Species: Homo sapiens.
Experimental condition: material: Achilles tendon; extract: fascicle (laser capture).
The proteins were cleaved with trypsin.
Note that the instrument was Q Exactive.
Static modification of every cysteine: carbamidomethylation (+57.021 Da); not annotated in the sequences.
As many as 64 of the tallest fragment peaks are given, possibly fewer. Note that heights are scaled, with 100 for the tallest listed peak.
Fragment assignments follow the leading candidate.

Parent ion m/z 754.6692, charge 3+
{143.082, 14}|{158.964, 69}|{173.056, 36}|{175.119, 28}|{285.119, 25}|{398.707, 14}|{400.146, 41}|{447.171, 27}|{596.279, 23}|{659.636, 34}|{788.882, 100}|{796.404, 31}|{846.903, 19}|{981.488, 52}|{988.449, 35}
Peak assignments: 175.12 = y1, 796.40 = y7, 398.71 = y7^2, 981.49 = y9, 788.88 = y15^2, 988.45 = y19^2, 173.06 = b2, 400.15 = b4, 285.12 = int. GNP(+15.99), 596.28 = int. PP(+15.99)GRDG
Proposed sequence: DGNP(+15.99)GNDGPP(+15.99)GRDGQP(+15.99)GHKGER
Match confidence: doubtful
Measured neutral mass: 2260.986 Da